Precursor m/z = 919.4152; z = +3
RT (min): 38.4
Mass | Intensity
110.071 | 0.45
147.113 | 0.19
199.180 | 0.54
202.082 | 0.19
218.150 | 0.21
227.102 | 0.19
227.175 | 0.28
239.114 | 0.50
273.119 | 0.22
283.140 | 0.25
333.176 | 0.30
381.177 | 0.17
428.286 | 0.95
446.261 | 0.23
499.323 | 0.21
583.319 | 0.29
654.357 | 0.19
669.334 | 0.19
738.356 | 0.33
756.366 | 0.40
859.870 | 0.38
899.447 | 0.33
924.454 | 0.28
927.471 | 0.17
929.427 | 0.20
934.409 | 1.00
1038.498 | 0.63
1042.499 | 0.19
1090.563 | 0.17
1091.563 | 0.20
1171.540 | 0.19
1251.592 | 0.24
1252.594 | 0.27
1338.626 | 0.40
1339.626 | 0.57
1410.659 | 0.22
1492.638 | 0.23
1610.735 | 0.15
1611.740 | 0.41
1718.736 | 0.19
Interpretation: HTSPVFSPANPESSM[Oxidation]EDC[Carbamidomethyl]LAHLGEK [almost certain]
Modified residues: oxidation on M15 and carbamidomethylation on C18; Error: +0.7 ppm; Explained intensity: 45%; Backbone bonds with an ion: 14 of 24; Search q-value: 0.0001; Protein's organism: Homo sapiens; Precursor neutral mass: 2755.224 Da
Identified fragments: imm(H) = 110.07, y1 = 147.11, int. PE = 227.10, b2 = 239.11, int. PAN = 283.14, y3 = 333.18, y4 = 446.26, y5 = 583.32, y6 = 654.36, b6 = 669.33, b7-H2O = 738.36, b7 = 756.37, y15 2+ = 859.87, b9 = 924.45, y8 = 927.47, b10 = 1038.50, y9 = 1042.50, y10 = 1171.54, y13 = 1492.64, y15 = 1718.74

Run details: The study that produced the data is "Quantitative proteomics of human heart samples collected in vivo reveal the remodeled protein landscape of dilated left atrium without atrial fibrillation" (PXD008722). Sample organism: Homo sapiens. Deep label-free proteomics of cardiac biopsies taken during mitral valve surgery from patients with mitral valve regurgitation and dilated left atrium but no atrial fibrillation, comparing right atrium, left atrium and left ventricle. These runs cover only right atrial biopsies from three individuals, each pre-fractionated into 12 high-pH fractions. The sample: material: right atrium biopsy; clinical group: mitral valve regurgitation; fraction: 10. The protein sample was treated with trypsin for digestion. Spectra were acquired by HCD fragmentation; the instrument was Q Exactive.